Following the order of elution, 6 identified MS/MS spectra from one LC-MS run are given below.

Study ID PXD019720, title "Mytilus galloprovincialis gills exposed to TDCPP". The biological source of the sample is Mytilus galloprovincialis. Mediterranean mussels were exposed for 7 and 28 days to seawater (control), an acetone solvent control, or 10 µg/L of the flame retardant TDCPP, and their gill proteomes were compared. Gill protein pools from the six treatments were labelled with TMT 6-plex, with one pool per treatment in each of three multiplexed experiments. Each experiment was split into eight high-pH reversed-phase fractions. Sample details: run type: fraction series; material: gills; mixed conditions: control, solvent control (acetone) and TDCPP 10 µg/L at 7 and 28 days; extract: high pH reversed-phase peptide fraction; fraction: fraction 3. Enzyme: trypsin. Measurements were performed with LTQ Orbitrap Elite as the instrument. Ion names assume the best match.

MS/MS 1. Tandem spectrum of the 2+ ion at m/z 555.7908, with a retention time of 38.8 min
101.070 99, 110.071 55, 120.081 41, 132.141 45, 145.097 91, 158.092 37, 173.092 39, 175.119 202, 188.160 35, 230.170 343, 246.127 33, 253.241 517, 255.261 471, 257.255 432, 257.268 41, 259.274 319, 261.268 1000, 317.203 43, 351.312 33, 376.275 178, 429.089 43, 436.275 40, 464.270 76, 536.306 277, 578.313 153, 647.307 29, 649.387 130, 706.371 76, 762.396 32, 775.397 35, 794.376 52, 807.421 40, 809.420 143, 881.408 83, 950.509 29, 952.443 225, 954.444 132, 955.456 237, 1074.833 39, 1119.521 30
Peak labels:
175.119 → y1
647.307 → y5
794.376 → y6
317.203 → b1
464.270 → b2
578.313 → b3
706.371 → b4
807.421 → b5
158.092 → y1-NH3
436.275 → a2
101.070 → Imm-Q
120.081 → Imm-F
230.170 → cleaved tag
Hits: {"(tmt)-SFNQTER": 0.90}

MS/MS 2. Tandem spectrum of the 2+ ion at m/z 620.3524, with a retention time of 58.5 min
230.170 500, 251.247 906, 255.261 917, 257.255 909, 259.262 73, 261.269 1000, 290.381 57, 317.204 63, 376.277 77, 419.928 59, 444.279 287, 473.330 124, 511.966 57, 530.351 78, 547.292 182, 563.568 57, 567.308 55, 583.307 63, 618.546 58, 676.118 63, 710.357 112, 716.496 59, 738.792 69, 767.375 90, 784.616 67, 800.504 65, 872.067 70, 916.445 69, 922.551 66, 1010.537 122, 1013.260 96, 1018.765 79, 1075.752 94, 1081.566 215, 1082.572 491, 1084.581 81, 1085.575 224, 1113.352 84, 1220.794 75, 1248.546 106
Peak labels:
376.277 → y1
473.330 → y2
530.351 → y3
317.204 → b1
547.292 → b3
710.357 → b4
767.375 → b5
230.170 → cleaved tag
Hits: {"(tmt)-STEYGPK(tmt)": 0.90}

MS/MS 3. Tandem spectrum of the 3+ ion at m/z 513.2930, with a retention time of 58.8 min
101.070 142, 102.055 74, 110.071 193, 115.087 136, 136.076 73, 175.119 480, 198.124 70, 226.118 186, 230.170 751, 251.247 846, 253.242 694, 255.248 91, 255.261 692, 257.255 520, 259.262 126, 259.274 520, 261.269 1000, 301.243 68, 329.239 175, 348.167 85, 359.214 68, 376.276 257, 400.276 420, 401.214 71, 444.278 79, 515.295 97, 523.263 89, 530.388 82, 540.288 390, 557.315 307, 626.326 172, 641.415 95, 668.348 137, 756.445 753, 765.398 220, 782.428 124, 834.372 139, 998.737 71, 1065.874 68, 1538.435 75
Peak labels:
175.119 → y1
557.315 → y4
782.428 → y6
329.239 → b1
400.276 → b2
641.415 → b4
756.445 → b5
540.288 → y4-NH3
668.348 → y5-NH3
765.398 → y6-NH3
301.243 → a1
101.070 → Imm-Q
102.055 → Imm-E
230.170 → cleaved tag
Hits: {"(tmt)-VALQDPQPERR": 0.99}

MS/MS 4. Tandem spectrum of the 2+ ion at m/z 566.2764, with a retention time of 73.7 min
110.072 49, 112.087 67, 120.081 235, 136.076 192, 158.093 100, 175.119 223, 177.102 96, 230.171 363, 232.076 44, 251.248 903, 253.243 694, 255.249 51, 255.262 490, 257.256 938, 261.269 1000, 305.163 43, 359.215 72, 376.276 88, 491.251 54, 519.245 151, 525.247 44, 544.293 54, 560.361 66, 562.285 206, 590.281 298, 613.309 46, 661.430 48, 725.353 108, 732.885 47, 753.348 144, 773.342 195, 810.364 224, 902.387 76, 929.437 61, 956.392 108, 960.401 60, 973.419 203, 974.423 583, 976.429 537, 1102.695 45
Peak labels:
175.119 → y1
613.309 → y5
773.342 → y6
359.215 → b1
519.245 → b2
590.281 → b3
753.348 → b4
810.364 → b5
158.093 → y1-NH3
305.163 → y2-NH3
525.247 → y4-NH3
491.251 → a2
562.285 → a3
725.353 → a4
112.087 → Imm-R-NH3
120.081 → Imm-F
136.076 → Imm-Y
230.171 → cleaved tag
Hits: {"(tmt)-EC(cam)AYGFR": 0.99}

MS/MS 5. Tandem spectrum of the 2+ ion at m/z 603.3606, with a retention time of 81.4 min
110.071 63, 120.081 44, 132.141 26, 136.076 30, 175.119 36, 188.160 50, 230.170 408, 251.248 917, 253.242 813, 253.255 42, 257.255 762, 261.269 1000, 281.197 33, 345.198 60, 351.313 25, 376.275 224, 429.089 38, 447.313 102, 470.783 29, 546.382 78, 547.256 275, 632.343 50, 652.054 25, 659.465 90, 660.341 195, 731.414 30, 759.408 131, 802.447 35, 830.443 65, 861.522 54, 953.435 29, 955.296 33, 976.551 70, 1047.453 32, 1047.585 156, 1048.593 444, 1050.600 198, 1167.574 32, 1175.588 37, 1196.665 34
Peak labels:
376.275 → y1
447.313 → y2
546.382 → y3
659.465 → y4
861.522 → y6
345.198 → b1
547.256 → b3
660.341 → b4
759.408 → b5
830.443 → b6
632.343 → a4
731.414 → a5
802.447 → a6
230.170 → cleaved tag
Hits: {"(tmt)-DSDLVAK(tmt)": 0.98}

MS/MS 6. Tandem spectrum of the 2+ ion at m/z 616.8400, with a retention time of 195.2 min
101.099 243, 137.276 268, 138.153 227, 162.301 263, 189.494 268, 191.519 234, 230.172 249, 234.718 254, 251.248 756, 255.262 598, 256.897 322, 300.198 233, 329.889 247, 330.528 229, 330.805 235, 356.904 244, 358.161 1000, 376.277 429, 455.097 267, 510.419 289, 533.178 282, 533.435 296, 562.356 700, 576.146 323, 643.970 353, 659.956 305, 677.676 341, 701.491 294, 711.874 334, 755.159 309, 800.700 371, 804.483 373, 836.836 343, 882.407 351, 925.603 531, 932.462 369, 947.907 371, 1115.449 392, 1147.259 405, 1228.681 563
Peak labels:
376.277 → y1
562.356 → y2
804.483 → y4
358.161 → b3
230.172 → cleaved tag
Hits: {"(ac)-SDLAELWK(tmt)": 0.98}